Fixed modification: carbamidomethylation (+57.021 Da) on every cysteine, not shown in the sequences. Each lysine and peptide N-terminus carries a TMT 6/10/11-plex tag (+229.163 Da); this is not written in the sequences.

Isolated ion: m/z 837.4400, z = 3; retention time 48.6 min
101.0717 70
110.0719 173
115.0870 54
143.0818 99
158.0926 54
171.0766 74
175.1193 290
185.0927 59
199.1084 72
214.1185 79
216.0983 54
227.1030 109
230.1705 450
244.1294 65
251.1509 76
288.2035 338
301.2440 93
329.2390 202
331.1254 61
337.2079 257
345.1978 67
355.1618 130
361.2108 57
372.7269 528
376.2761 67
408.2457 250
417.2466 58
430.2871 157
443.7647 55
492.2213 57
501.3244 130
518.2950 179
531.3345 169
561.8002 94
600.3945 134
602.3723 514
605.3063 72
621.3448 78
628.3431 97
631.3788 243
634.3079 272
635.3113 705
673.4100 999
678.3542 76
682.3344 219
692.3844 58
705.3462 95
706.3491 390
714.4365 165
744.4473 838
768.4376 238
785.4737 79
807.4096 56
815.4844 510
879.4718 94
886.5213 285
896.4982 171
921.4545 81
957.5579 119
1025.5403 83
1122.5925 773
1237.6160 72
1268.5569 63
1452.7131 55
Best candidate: VTTAAAAAATSQDPEQHLTELR
How sure: 99%
Modified residues: only the fixed ones | Theoretical neutral mass: 2509.2975 Da | Mass error: +0.3 ppm | Cleavages seen: 20 of 21 | Protein: COP9 signalosome complex subunit 7a (Cops7a, Q9CZ04) | Residues: 222-243 | Observed mass: 2509.298 Da | Order not fixed by the main ion series: S11-Q12
Peak assignments:
101.0717 70 Q immonium
110.0719 173 H immonium
115.0870 54 int. AA-CO
143.0818 99 int. AA
158.0926 54 y1-NH3+
171.0766 74 n/a
175.1193 290 y1+
185.0927 59 n/a
199.1084 72 int. PE-CO
214.1185 79 int. AAA
216.0983 54 int. SQ
227.1030 109 int. PE
230.1705 450 whole tag
244.1294 65 int. TAA
251.1509 76 int. HL
288.2035 338 y2+
301.2440 93 a1+
329.2390 202 b1+
331.1254 61 int. SQD
337.2079 257 n/a
345.1978 67 n/a
355.1618 130 int. PEQ
361.2108 57 n/a
372.7269 528 n/a
376.2761 67 n/a
408.2457 250 n/a
417.2466 58 y3+
430.2871 157 b2+
443.7647 55 n/a
492.2213 57 int. PEQH
501.3244 130 n/a
518.2950 179 y4+
531.3345 169 b3+
561.8002 94 y9++
600.3945 134 n/a
602.3723 514 b4+
605.3063 72 int. PEQHL
621.3448 78 n/a
628.3431 97 n/a
631.3788 243 y5+
634.3079 272 n/a
635.3113 705 n/a
673.4100 999 b5+
678.3542 76 n/a
682.3344 219 n/a
692.3844 58 n/a
705.3462 95 n/a
706.3491 390 int. PEQHLT
714.4365 165 n/a
744.4473 838 b6+
768.4376 238 y6+
785.4737 79 n/a
807.4096 56 n/a
815.4844 510 b7+
879.4718 94 y7-NH3+
886.5213 285 b8+
896.4982 171 y7+
921.4545 81 n/a
957.5579 119 b9+
1025.5403 83 y8+
1122.5925 773 y9+
1237.6160 72 y10+
1268.5569 63 n/a
1452.7131 55 y12+

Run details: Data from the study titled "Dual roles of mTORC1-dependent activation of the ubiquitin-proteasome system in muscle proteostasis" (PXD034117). The sample under study is from Mus musculus. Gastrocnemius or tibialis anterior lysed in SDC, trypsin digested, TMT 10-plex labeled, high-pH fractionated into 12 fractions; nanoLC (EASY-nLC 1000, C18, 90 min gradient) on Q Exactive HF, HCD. Proteolysis was carried out with trypsin. The instrument in this experiment was Q Exactive HF.